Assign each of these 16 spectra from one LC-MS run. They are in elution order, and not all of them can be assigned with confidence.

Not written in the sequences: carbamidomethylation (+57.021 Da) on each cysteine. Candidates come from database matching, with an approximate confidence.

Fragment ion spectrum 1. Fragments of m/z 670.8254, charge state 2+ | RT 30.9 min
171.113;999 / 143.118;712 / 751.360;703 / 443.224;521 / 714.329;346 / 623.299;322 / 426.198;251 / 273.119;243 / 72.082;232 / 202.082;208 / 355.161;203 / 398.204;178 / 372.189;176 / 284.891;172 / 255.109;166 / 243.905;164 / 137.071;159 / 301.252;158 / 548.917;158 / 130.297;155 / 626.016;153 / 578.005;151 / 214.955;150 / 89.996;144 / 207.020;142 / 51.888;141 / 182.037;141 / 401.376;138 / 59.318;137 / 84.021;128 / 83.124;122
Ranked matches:
1) AVSNAFGAGTSSGSK (confidence 0.90)
Fragment assignments: 72.08 immonium V, 143.12 a2+, 171.11 b2+, 202.08 internal SN, 255.11 internal SNA-H2O, 273.12 internal SNA, 355.16 b4-NH3+, 372.19 b4+, 426.20 b5-NH3+, 443.22 b5+, 623.30 y7+, 751.36 y9+

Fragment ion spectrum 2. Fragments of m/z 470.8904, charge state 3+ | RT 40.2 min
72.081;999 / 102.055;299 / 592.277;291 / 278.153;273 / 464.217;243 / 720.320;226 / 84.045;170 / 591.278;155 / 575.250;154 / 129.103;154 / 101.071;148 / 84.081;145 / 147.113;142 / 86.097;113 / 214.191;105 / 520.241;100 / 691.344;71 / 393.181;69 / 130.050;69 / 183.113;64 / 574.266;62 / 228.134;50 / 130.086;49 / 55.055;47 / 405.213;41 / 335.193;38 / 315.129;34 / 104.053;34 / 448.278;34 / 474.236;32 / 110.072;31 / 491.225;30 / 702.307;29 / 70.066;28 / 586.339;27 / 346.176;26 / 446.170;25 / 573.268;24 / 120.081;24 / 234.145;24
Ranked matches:
1) KFEDAEVQADMK (confidence 0.99)
Fragment assignments: 72.08 immonium V, 84.05 immonium E-H2O, 84.08 immonium K-NH3, 101.07 immonium Q, 102.06 immonium E, 104.05 immonium M, 120.08 immonium F, 129.10 y1-H2O+, 130.09 y1-NH3+, 147.11 y1+, 228.13 internal VQ, 278.15 y2+, 315.13 internal QAD, 346.18 y6++, 393.18 y3+, 405.21 b3+, 446.17 internal QADM, 464.22 y4+, 520.24 b4+, 573.27 b5-H2O+, 574.27 y5-H2O+, 575.25 y5-NH3+, 591.28 b5+, 592.28 y5+, 691.34 y6+, 702.31 b6-H2O+, 720.32 b6+

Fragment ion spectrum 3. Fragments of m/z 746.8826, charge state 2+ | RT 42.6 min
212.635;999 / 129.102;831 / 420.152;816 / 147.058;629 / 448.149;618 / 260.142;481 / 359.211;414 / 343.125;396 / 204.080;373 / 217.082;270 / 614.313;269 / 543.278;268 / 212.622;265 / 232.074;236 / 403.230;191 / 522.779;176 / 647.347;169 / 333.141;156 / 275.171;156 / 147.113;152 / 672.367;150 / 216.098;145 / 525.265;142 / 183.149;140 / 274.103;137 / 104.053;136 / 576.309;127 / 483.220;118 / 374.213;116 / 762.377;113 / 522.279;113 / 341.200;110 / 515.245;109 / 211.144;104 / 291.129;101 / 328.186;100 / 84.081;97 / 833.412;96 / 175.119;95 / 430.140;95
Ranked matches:
1) MKVNFSNPATGAQK (confidence 0.90)
Fragment assignments: 84.08 immonium K-NH3, 104.05 immonium M, 129.10 y1-H2O+, 147.11 y1+, 260.14 b2+, 275.17 y2+, 341.20 b3-H2O+, 359.21 b3+, 403.23 y4+, 672.37 y7+

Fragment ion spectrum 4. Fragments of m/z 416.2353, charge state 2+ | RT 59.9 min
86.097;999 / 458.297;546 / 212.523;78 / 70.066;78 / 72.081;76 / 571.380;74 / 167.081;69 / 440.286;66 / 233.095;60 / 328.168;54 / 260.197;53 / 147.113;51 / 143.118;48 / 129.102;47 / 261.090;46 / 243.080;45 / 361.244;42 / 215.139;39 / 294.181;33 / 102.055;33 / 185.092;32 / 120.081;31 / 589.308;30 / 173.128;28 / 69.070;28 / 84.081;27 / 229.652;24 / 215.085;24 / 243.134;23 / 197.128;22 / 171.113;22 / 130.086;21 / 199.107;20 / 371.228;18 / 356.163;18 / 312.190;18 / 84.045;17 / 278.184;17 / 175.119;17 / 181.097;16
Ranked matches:
1) EMIPTLK (confidence 0.99)
Fragment assignments: 70.07 immonium P, 84.05 immonium E-H2O, 84.08 immonium K-NH3, 86.10 immonium L/I, 102.06 a1+, 129.10 y1-H2O+, 130.09 y1-NH3+, 147.11 y1+, 171.11 internal PT-CO, 181.10 internal PT-H2O, 197.13 internal TL-H2O, 199.11 internal PT, 215.14 internal TL, 229.65 y4++, 233.10 a2+, 243.08 b2-H2O+, 260.20 y2+, 261.09 b2+, 294.18 internal IPT-H2O, 312.19 internal IPT, 356.16 b3-H2O+, 361.24 y3+, 440.29 y4-H2O+, 458.30 y4+, 571.38 y5+

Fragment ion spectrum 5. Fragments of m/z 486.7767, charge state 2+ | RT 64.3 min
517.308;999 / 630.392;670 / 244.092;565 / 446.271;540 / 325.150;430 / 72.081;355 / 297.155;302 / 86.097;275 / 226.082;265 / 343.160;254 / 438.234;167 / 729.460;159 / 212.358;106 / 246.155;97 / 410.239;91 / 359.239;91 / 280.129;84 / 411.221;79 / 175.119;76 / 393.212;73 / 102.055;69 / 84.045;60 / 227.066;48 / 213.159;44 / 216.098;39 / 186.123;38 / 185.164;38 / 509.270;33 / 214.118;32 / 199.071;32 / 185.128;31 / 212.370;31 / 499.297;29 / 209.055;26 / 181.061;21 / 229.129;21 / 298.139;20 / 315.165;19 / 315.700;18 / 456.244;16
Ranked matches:
1) ENVLASIAR (confidence 0.99)
Fragment assignments: 72.08 immonium V, 84.05 immonium E-H2O, 86.10 immonium L/I, 102.06 a1+, 175.12 y1+, 185.13 internal LA, 185.16 internal VL-CO, 186.12 internal NV-CO, 213.16 internal VL, 214.12 internal NV, 216.10 a2+, 226.08 b2-H2O+, 227.07 b2-NH3+, 229.13 y2-NH3+, 244.09 b2+, 246.16 y2+, 315.17 a3+, 315.70 y6++, 325.15 b3-H2O+, 343.16 b3+, 359.24 y3+, 438.23 b4-H2O+, 446.27 y4+, 456.24 b4+, 499.30 y5-H2O+, 509.27 b5-H2O+, 517.31 y5+, 630.39 y6+, 729.46 y7+

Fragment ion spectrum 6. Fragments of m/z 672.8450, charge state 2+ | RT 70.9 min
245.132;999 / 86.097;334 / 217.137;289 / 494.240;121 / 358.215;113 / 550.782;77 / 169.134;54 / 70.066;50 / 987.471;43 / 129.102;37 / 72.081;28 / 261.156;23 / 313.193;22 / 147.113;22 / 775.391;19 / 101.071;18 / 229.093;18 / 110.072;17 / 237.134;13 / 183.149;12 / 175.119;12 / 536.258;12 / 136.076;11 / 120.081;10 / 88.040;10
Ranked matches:
1) IMIPDGTNLENK (confidence 0.90)
Fragment assignments: 70.07 immonium P, 86.10 immonium L/I, 88.04 immonium D, 129.10 y1-H2O+, 147.11 y1+, 217.14 a2+, 245.13 b2+, 261.16 y2+, 358.22 b3+, 494.24 y9++, 550.78 y10++, 775.39 y7+, 987.47 y9+

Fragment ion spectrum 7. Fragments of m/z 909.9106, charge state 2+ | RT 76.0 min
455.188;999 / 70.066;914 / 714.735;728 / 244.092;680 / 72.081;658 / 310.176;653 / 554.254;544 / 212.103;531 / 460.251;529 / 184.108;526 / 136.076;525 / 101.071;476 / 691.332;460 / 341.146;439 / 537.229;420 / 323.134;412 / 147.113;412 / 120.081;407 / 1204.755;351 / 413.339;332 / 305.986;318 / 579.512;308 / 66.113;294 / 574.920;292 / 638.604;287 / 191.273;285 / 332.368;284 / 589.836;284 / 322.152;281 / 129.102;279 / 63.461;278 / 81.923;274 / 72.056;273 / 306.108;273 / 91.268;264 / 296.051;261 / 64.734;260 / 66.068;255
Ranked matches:
1) NPQDVTQEEYASFYK (confidence 0.90)
Fragment assignments: 70.07 immonium P, 72.08 immonium V, 101.07 immonium Q, 120.08 immonium F, 129.10 y1-H2O+, 136.08 immonium Y, 147.11 y1+, 184.11 a2+, 212.10 b2+, 244.09 internal QD, 310.18 y2+, 322.15 b3-H2O+, 323.13 b3-NH3+, 341.15 internal PQD, 455.19 b4+, 537.23 b5-NH3+, 554.25 b5+

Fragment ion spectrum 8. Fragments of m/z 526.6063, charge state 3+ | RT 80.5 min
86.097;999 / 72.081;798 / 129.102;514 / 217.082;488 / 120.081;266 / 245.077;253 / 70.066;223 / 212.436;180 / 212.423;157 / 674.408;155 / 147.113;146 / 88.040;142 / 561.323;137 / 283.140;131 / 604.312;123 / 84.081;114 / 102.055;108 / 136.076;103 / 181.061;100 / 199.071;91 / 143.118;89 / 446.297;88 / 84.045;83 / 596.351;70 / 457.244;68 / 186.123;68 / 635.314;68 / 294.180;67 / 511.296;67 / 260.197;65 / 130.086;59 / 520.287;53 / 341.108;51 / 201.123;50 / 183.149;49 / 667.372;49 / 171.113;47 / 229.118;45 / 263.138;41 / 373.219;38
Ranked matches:
1) DEDGKPYVLDSVLK (confidence 0.90)
Fragment assignments: 70.07 immonium P, 72.08 immonium V, 84.05 immonium E-H2O, 84.08 immonium K-NH3, 86.10 immonium L/I, 88.04 a1+, 102.06 immonium E, 129.10 y1-H2O+, 130.09 y1-NH3+, 136.08 immonium Y, 147.11 y1+, 186.12 internal GK, 201.12 internal LD-CO, 217.08 a2+, 229.12 internal LD, 245.08 b2+, 260.20 y2+, 263.14 internal YV, 446.30 y4+, 561.32 y5+, 667.37 y12++, 674.41 y6+

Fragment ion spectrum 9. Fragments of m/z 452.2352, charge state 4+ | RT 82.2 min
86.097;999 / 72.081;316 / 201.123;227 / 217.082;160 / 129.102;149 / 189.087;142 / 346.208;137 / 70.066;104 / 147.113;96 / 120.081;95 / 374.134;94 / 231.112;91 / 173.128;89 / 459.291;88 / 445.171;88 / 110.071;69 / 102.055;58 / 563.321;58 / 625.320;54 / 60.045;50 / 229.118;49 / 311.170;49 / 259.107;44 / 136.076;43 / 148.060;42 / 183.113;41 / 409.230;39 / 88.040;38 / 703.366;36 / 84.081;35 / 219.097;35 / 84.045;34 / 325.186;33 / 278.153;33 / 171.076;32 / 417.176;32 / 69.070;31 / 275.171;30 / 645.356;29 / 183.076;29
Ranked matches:
1) ISEAGVDEVHAVLAHMK (confidence 0.90)
Fragment assignments: 60.05 immonium S, 72.08 immonium V, 84.05 immonium E-H2O, 84.08 immonium K-NH3, 86.10 immonium L/I, 88.04 immonium D, 102.06 immonium E, 110.07 immonium H, 129.10 y1-H2O+, 147.11 y1+, 173.13 a2+, 183.11 b2-H2O+, 189.09 internal SE-CO, 201.12 b2+, 217.08 internal SE, 229.12 internal EV, 278.15 y2+, 625.32 y11++, 703.37 y13++

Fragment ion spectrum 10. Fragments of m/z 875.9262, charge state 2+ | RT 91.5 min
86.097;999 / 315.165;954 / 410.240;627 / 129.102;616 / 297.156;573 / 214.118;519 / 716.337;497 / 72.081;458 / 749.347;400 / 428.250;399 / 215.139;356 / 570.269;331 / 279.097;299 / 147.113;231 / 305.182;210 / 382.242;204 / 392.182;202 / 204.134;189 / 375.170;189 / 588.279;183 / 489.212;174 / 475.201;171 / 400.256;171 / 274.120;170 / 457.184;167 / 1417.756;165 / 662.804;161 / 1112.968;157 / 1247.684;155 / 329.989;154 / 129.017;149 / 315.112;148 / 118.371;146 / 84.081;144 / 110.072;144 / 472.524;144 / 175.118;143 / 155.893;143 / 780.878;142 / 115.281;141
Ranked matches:
1) VNTICPGIFPSEMTGK (confidence 0.99)
Fragment assignments: 72.08 immonium V, 84.08 immonium K-NH3, 86.10 immonium L/I, 129.10 y1-H2O+, 147.11 y1+, 204.13 y2+, 214.12 b2+, 215.14 internal TI, 274.12 internal IC, 297.16 b3-H2O+, 305.18 y3+, 315.11 internal CPG, 315.17 b3+, 375.17 internal TIC, 400.26 a4+, 410.24 b4-H2O+, 428.25 b4+, 489.21 internal NTIC, 570.27 b5-H2O+, 588.28 b5+, 749.35 y7+

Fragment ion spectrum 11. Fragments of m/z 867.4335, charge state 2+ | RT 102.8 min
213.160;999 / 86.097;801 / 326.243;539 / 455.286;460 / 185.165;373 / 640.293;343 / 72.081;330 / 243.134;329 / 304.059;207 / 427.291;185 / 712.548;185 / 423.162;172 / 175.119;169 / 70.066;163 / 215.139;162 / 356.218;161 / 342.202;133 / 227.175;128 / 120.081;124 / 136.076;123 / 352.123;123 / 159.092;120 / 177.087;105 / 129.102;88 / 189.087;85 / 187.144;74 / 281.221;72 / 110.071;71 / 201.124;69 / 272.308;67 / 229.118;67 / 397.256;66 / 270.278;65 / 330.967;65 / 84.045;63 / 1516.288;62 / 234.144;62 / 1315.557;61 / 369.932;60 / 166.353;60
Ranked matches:
1) VLLEPGYILDEDSDR (confidence 0.90)
Fragment assignments: 70.07 immonium P, 72.08 immonium V, 84.05 immonium E-H2O, 86.10 immonium L/I, 136.08 immonium Y, 175.12 y1+, 185.17 a2+, 201.12 internal LD-CO, 213.16 b2+, 215.14 internal LE-CO, 227.18 internal LL, 229.12 internal LD, 243.13 internal LE, 326.24 b3+, 342.20 internal ILD, 356.22 internal LLE, 427.29 a4+, 455.29 b4+, 640.29 y11++

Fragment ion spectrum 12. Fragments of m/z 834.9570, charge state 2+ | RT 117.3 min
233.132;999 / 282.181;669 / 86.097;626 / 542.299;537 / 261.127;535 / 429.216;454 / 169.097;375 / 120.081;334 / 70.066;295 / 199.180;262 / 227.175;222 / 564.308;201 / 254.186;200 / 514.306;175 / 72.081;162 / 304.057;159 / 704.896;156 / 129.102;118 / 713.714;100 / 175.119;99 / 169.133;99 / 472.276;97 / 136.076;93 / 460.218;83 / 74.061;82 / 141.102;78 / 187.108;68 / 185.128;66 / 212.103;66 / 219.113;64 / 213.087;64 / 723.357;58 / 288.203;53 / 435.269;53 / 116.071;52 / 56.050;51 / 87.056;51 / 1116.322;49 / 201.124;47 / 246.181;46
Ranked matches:
1) M[Oxidation]IPAIPPFNSLPIDK (confidence 0.90)
Fragment assignments: 70.07 immonium P, 86.10 immonium L/I, 87.06 immonium N, 120.08 immonium F, 129.10 y1-H2O+, 141.10 internal PA-CO, 169.10 internal PA, 185.13 internal AI, 201.12 internal SL, 233.13 a2+, 261.13 b2+, 282.18 internal IPA, 429.22 b4+, 472.28 y4+, 514.31 a5+, 542.30 b5+, 564.31 y10++, 704.90 y13++

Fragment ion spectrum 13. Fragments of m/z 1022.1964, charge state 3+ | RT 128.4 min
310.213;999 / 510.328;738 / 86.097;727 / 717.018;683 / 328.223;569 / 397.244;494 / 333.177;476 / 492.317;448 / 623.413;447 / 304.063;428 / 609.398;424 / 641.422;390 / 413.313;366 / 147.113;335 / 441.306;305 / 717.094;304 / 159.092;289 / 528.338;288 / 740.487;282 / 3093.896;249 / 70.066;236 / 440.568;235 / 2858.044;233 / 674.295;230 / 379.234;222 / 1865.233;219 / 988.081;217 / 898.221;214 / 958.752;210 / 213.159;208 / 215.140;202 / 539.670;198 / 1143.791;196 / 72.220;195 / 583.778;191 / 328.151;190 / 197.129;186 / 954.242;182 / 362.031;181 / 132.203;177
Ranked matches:
1) LTLLSLVEGTPFNAGAVAHPAM[Oxidation]IAPEDGEK (confidence 0.90)
Fragment assignments: 70.07 immonium P, 86.10 immonium L/I, 147.11 y1+, 197.13 b2-H2O+, 213.16 internal LV, 215.14 b2+, 310.21 b3-H2O+, 328.22 b3+, 333.18 y3+, 413.31 a4+, 441.31 b4+, 510.33 b5-H2O+, 528.34 b5+, 623.41 b6-H2O+, 641.42 b6+, 674.30 y6+, 740.49 b7+

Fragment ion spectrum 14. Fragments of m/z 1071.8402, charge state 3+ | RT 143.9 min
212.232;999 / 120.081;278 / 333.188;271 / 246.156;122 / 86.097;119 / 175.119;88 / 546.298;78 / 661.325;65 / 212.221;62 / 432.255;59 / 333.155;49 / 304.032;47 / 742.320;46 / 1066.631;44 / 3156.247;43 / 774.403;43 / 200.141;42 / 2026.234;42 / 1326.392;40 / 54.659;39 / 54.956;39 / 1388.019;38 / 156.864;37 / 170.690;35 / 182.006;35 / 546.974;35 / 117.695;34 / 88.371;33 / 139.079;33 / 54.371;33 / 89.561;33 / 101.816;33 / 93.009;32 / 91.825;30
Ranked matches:
1) VGPETENVYGDEFFANIDGVTNALDNVSAR (confidence 0.60)
2) something unlisted (confidence 0.40)
Fragment assignments: 86.10 immonium L/I, 120.08 immonium F, 175.12 y1+, 246.16 y2+, 333.16 internal FAN, 333.19 y3+, 432.26 y4+, 546.30 y5+, 661.33 y6+, 774.40 y7+

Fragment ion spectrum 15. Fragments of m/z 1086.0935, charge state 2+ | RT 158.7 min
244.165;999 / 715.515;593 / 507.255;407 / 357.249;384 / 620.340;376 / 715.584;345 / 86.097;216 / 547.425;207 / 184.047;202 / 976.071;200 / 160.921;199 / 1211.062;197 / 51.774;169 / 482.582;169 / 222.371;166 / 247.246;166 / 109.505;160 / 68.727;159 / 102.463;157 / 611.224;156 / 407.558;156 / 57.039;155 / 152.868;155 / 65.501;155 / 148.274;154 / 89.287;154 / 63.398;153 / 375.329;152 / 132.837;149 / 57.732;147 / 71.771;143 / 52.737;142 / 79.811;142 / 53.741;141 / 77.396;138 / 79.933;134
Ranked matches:
1) RVANCFFLAISILQFFPK (confidence 0.60)
2) something unlisted (confidence 0.40)
Fragment assignments: 86.10 immonium L/I, 244.17 y2+

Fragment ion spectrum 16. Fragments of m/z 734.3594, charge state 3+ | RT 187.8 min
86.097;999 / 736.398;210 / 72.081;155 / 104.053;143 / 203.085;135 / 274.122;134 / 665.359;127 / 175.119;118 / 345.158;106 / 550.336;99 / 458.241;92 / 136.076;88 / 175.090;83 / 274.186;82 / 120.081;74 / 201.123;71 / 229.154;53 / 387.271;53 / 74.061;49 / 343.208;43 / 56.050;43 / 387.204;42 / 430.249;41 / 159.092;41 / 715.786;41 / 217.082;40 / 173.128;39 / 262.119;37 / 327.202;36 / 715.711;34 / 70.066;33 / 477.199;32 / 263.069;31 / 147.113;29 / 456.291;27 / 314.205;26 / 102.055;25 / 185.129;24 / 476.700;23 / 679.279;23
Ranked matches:
1) MAAALTMDM[Oxidation]LATDIADYLVR (confidence 0.70)
2) MAAALTM[Oxidation]DMLATDIADYLVR (confidence 0.30)
Fragment assignments (first sequence): 72.08 immonium V, 74.06 immonium T, 86.10 immonium L/I, 104.05 immonium M, 136.08 immonium Y, 175.09 a2+, 175.12 y1+, 185.13 internal AL, 203.09 b2+, 217.08 internal TD, 263.07 internal DM[Oxidation], 274.12 b3+, 274.19 y2+, 327.20 internal AAAL, 345.16 b4+, 387.27 y3+, 430.25 a5+, 458.24 b5+, 550.34 y4+, 665.36 y5+, 736.40 y6+

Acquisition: The analysed material came from Cryptococcus neoformans VNI. Cells were broken by bead beating in lysis buffer and the cytoplasmic extract was cleaned on a concentrator gel. Proteins were reduced, alkylated and digested in-gel with trypsin. Label-free nanoLC-MS/MS was run on an EASY-nLC1000 with a Q Exactive HF. Sample details: strain: clinical isolate 2807 (VNI); material: cytoplasmic protein extract of yeast cells; medium: minimal medium. Protease: trypsin. Spectrometer: Q Exactive HF.